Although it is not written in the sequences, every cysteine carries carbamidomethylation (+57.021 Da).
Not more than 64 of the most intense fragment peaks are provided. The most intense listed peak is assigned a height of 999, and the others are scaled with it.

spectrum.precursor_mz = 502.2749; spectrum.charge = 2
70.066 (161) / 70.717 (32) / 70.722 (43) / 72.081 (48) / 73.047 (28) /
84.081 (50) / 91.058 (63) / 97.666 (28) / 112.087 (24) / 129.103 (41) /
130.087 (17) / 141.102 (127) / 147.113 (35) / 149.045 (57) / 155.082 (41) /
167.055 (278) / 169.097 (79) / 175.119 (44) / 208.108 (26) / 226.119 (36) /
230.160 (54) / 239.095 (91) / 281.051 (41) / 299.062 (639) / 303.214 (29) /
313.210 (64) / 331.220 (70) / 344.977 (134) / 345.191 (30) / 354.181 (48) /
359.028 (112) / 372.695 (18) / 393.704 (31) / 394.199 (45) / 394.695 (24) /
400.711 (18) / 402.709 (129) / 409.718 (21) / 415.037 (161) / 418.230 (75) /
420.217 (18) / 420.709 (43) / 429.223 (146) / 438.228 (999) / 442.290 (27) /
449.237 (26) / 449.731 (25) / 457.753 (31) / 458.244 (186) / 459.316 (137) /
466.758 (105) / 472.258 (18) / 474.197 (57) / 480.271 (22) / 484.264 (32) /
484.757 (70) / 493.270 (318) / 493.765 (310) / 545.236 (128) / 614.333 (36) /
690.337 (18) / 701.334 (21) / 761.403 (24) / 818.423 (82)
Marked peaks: y(1) at 147.113; y(2) at 303.214; y(3) at 459.316; y(7)²⁺ at 418.230; y(8)²⁺ at 466.758; b(2) at 169.097; b(3) at 226.119; b(6) at 545.236; b(7) at 701.334; b(8)²⁺ at 429.223; y(1)-H2O at 129.103; y(1)-NH3 at 130.087; y(3)-NH3 at 442.290; y(5)-NH3 at 614.333; y(6)-NH3 at 761.403; y(7)-NH3 at 818.423; y(7)-NH3²⁺ at 409.718; y(8)-H2O²⁺ at 457.753; y(8)-NH3²⁺ at 458.244; b(3)-H2O at 208.108; b(8)-H2O²⁺ at 420.217; b(8)-NH3²⁺ at 420.709; a(2) at 141.102; p-H2O²⁺ at 493.270; p-NH3²⁺ at 493.765; internal-PGFGD at 474.197; immonium P at 70.066; immonium K-NH3 at 84.081; immonium R-NH3 at 112.087
Top candidate: APGFGDRRK
Confidence: 99%
Error: -0.7 ppm
Intensity explained: 40%
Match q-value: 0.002

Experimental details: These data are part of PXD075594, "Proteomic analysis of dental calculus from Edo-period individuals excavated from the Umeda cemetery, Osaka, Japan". Experimental condition: organism: Homo sapiens; material: dental calculus (archaeological). The peptides come from proteins digested with trypsin. Mass spectrometer: Q Exactive Plus. Fragmentation method: HCD.